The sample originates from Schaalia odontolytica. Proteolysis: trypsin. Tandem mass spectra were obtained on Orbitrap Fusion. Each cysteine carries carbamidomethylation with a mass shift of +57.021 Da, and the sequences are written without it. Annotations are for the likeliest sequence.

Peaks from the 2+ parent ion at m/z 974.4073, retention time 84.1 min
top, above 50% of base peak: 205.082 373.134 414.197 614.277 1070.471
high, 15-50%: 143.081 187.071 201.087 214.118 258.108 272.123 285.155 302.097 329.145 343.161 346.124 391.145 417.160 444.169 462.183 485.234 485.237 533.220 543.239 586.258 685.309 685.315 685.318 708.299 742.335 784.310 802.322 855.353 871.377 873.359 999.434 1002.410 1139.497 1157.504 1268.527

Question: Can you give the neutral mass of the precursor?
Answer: 1946.800 Da = 2 × (m/z − 1.00728).

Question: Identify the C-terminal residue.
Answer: A, alanine.

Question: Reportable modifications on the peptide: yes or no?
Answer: No, none to report.

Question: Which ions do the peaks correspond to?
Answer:
- 205.082: y2 +DA
- 391.145: y4 +GE
- 462.183: y5 +A
- 533.220: y6 +A
- 143.081: b2 +AA
- 214.118: b3 +A
- 285.155: b4 +A
- 414.197: b5 +E
- 485.237: b6 +A
- 614.277: b7 +E
- 685.315: b8 +A
- 742.335: b9 +G
- 871.377: b10 +E
- 999.434: b11 +Q
- 1070.471: b12 +A
- 1157.504: b13 +S
- 187.071: y2-H2O
- 373.134: y4-H2O
- 444.169: y5-H2O
- 1139.497: b13-H2O
- 1268.527: b14-H2O
- 201.087: internal-AE
- 258.108: internal-EQ
- 272.123: internal-AAE
- 302.097: internal-GED
- 329.145: internal-EQA
- 343.161: internal-AAAE
- 346.124: internal-SEE
- 417.160: internal-ASEE

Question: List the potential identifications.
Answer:
  AAAAEAEAGEQASEEAAGEDA, probability 0.99

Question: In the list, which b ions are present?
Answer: b2, b3, b4, b5, b6, b7, b8, b9, b10, b11, b12 and b13.

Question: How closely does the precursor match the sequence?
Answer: Calculated m/z: 974.4061; error: +1.2 ppm.

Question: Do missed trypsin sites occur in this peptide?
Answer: There are none.

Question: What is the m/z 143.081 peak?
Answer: m/z 143.081 is due to b2, that is, the first 2 residues (AA), charge 1+.